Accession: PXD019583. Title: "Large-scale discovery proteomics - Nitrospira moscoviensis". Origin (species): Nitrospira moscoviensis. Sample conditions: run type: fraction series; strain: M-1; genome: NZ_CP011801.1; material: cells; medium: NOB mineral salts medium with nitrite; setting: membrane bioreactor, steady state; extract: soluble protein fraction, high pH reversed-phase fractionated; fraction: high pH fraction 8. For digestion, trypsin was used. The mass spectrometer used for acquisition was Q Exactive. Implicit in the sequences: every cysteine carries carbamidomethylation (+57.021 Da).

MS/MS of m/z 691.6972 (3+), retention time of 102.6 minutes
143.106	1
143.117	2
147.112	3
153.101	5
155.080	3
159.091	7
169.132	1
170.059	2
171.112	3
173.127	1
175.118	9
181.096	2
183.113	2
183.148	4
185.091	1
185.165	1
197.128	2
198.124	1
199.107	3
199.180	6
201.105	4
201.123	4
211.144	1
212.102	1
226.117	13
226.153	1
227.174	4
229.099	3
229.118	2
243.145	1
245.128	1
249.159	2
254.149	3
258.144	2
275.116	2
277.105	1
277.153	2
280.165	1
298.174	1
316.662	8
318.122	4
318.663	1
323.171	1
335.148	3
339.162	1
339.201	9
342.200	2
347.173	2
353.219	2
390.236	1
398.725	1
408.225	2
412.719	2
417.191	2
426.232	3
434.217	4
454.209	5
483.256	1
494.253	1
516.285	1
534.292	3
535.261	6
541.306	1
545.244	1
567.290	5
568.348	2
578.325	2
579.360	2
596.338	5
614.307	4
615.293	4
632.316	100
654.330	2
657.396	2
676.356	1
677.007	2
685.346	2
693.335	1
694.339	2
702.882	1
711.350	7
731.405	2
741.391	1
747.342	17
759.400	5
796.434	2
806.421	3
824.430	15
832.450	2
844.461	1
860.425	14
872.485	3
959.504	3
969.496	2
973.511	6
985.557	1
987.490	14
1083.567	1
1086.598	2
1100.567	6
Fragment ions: 175.118 -> y1+ +R | 335.148 -> y2+ +C | 434.217 -> y3+ +V | 535.261 -> y4+ +T | 632.316 -> y5+ +P | 316.662 -> y5++ | 747.342 -> y6+ +D | 860.425 -> y7+ +L | 973.511 -> y8+ +I | 1086.598 -> y9+ +L | 229.099 -> b2+ +PM | 454.209 -> b4+ +PQ | 567.290 -> b5+ +L | 654.330 -> b6+ +S | 711.350 -> b7+ +G | 824.430 -> b8+ +L | 987.490 -> b9+ +Y | 1100.567 -> b10+ +L | 318.122 -> y2-NH3+ | 417.191 -> y3-NH3+ | 614.307 -> y5-H2O+ | 615.293 -> y5-NH3+ | 693.335 -> b7-H2O+ | 806.421 -> b8-H2O+ | 201.105 -> a2+ | 796.434 -> a8+ | 959.504 -> a9+ | 143.117 -> int. GL-CO | 171.112 -> int. GL | 173.127 -> int. LS-CO | 181.096 -> int. PT-H2O | 183.113 -> int. LS-H2O | 198.124 -> int. PQ-CO | 199.107 -> int. PT | 199.180 -> int. LI-CO | 201.123 -> int. LS | 226.117 -> int. PQ | 227.174 -> int. LI | 229.118 -> int. LD | 249.159 -> int. LY-CO | 258.144 -> int. LSG | 277.153 -> int. LY | 280.165 -> int. PTV-H2O | 298.174 -> int. PTV | 339.201 -> int. PQL | 342.200 -> int. ILD | 390.236 -> int. LYL | 426.232 -> int. PQLS | 483.256 -> int. PQLSG | 596.338 -> int. PQLSGL
Possible identities: {"PMPQLSGLYLILDPTVCR": "99%"}
PTMs: only the fixed ones
Elemental formula: C93H153N23O26S2
Theoretical neutral mass: 2072.0799 Da
Intensity explained: 77%
Cleavages seen: 15 of 17
Protein match: Thiamine-phosphate synthase (thiE, A0A0K2GC15)
Species: Nitrospira moscoviensis
Precursor neutral mass: 2072.070 Da
Specificity: one end was not made by the enzyme
Order not fixed by the main ion series: P1-M2, P3-Q4